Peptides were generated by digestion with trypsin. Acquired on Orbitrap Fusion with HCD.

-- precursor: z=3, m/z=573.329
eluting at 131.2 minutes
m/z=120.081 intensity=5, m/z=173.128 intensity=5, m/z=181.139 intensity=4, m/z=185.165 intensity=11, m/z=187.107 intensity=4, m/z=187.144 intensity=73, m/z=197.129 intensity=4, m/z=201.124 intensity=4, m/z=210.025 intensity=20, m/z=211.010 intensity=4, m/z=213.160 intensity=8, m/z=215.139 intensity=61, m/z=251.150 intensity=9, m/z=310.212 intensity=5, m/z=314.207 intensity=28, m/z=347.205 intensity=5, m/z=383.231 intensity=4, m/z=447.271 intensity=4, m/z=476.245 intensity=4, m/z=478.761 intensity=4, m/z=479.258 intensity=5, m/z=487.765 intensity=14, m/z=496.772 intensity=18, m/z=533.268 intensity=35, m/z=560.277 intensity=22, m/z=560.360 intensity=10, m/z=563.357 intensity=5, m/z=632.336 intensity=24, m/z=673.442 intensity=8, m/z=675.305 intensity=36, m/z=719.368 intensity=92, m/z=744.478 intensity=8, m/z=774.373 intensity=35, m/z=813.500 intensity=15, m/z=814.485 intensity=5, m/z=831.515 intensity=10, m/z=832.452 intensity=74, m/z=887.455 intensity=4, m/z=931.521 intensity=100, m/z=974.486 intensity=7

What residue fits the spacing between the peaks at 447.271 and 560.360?
The interval measures 113.089 and matches leucine or isoleucine (L/I), residue mass 113.084.

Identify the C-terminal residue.
That is arginine (R).

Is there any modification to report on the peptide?
Yes, the peptide is modified: a heavy SILAC label on R15.

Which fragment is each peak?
{"181.139": "y1 +R[Label:13C(6)]", "560.277": "y4 +SYE", "675.305": "y5 +D", "774.373": "y6 +V", "887.455": "y7 +I", "974.486": "y8 +S", "251.150": "b2 +LH", "447.271": "b4 +PV", "560.360": "b5 +I", "673.442": "b6 +L", "744.478": "b7 +A", "831.515": "b8 +S", "813.500": "b8-H2O", "310.212": "internal PVI"}

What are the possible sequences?
LHPVILASIVDSYER[Label:13C(6)]
Probability: 0.90
Could also be: none

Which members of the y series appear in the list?
y1, y4, y5, y6, y7 and y8.

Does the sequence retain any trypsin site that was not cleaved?
Missed cleavages: none.

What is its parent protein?
Eukaryotic translation initiation factor 3 subunit F (EIF3F, O00303), residues 94 to 108.

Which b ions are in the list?
b2, b4, b5, b6, b7 and b8.